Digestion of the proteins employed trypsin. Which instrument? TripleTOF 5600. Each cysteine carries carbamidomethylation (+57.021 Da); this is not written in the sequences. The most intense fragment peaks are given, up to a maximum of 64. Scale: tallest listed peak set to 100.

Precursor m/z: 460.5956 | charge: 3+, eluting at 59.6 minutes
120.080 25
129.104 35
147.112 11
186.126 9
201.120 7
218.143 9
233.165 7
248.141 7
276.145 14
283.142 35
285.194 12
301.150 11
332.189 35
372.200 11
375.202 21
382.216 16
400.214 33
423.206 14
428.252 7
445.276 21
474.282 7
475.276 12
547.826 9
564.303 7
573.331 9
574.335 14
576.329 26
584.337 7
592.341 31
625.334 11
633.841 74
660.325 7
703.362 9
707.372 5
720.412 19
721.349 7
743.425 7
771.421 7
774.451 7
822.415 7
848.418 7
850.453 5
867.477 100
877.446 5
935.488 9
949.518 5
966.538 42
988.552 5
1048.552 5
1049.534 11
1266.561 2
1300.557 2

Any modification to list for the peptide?
Modifications to report: none.

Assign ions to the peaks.
y1 +K (147.112); y3 +NA (332.189); y4 +L (445.276); y5 +F (592.341); y6 +Q (720.412); y7 +F (867.477); y8 +V (966.538); y9^2+ +K (547.826); y10^2+ +G (576.329); y11^2+ +D (633.841); b8 (935.488); y4-NH3 (428.252); y6-NH3 (703.362); y7-NH3 (850.453); y8-NH3 (949.518); y11-NH3^2+ (625.334); a2 (201.120); DGK internal (301.150); VFQ internal (375.202); DGKV internal (400.214); imm. F (120.080)

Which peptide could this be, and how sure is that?
IDGKVFQFLNAK
Estimated confidence: secure, 99%
Alternatives: none in contention

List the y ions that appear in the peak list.
y1, y3, y4, y5, y6, y7, y8, y9, y10 and y11.